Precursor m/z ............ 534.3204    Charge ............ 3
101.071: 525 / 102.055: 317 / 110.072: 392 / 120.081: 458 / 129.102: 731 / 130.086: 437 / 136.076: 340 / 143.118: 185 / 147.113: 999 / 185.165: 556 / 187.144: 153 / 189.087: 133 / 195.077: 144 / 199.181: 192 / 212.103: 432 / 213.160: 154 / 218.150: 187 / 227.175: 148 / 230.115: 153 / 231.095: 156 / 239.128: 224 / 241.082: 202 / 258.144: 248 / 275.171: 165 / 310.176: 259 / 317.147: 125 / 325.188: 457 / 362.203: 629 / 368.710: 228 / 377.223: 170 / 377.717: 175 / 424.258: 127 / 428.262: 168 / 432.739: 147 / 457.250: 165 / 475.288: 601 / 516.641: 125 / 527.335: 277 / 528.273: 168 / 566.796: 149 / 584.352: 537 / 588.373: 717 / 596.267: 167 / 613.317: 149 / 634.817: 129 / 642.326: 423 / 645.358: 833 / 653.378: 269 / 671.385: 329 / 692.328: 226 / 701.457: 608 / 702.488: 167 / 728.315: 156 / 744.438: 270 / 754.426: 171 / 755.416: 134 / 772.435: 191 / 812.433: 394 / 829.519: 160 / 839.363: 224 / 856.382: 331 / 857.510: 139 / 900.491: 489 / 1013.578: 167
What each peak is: 147.113 -> y1 +K; 275.171 -> y2 +Q; 362.203 -> y3 +S; 475.288 -> y4 +L; 588.373 -> y5 +L; 701.457 -> y6 +L; 829.519 -> y7 +Q; 744.438 -> y14^2+; 428.262 -> b4; 527.335 -> b5 +V; 584.352 -> b6 +G; 671.385 -> b7 +S; 772.435 -> b8 +T; 900.491 -> b9 +Q; 1013.578 -> b10 +L; 129.102 -> y1-18; 130.086 -> y1-17; 258.144 -> y2-17; 653.378 -> b7-18; 754.426 -> b8-18; 377.717 -> b8-18^2+; 189.087 -> internal ST; 199.181 -> internal LL-28; 212.103 -> internal TQ-18; 227.175 -> internal LL; 230.115 -> internal TQ; 317.147 -> internal STQ; 101.071 -> imm Q
Sequence: IRSAVGSTQLLLSQK, probability 0.99
Modifications: none
Formula: C69H125N21O22
Monoisotopic mass: 1599.9308 Da
Bond coverage: 12 of 14
Protein match: Disks large-associated protein 3 (Dlgap3, Q6PFD5)
Neutral mass: 1599.939 Da

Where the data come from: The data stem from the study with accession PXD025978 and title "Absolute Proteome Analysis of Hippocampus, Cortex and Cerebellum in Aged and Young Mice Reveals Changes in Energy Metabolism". Source species: Mus musculus. The sample: strain: C57BL/10J; extract: SDS lysate, MED FASP LysC and trypsin digest. The digestion used trypsin. Recorded with HCD fragmentation (instrument: Q Exactive HF).